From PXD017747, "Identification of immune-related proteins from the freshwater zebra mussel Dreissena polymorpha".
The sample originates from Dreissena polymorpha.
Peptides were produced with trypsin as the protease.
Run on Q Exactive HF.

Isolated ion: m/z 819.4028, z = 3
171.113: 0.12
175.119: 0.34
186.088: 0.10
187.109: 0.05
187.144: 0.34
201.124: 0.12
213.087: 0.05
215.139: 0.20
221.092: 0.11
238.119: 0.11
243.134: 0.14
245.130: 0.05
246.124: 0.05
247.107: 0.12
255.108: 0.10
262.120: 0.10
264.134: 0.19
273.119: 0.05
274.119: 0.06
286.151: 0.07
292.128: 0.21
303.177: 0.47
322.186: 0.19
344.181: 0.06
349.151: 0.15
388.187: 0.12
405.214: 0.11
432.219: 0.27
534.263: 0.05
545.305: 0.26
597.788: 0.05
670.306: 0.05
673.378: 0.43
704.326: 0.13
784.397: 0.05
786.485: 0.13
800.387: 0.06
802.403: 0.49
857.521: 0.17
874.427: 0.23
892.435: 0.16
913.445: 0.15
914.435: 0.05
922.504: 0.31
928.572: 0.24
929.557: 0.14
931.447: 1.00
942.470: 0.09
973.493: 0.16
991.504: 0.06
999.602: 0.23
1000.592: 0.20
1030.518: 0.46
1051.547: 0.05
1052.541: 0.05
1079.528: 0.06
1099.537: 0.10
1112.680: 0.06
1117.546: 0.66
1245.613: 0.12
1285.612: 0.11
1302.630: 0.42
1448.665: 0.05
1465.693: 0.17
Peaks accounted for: 175.12 y1 +R; 303.18 y2 +Q; 432.22 y3 +E; 545.31 y4 +L; 802.40 y6 +EQ; 931.45 y7 +E; 1030.52 y8 +V; 1117.55 y9 +S; 1245.61 y10 +Q; 1302.63 y11 +G; 1465.69 y12 +Y; 292.13 b2 +QY; 405.21 b3 +I; 534.26 b4 +E; 892.44 b8; 991.50 b9 +V; 286.15 y2-NH3; 784.40 y6-H2O; 913.45 y7-H2O; 1099.54 y9-H2O; 1285.61 y11-NH3; 1448.67 y12-NH3; 274.12 b2-H2O; 388.19 b3-NH3; 704.33 b6-H2O; 874.43 b8-H2O; 973.49 b9-H2O; 264.13 a2; 171.11 internal LG; 186.09 internal GQ; 187.11 internal SV; 201.12 internal SL; 215.14 internal IE-CO; 221.09 internal YG; 243.13 internal IE; 255.11 internal GQS-H2O; 273.12 internal GQS; 344.18 internal IET; 349.15 internal YGQ
Call: QYIETSLGVYGQSVEEQLEQR
Match confidence: 99%
PTMs: none | Theoretical neutral mass: 2455.1867 Da | Explained intensity: 70% | Bond coverage: 15 of 20 | Residues the ladder does not order: Q1-Y2, T5-G8, E16-Q17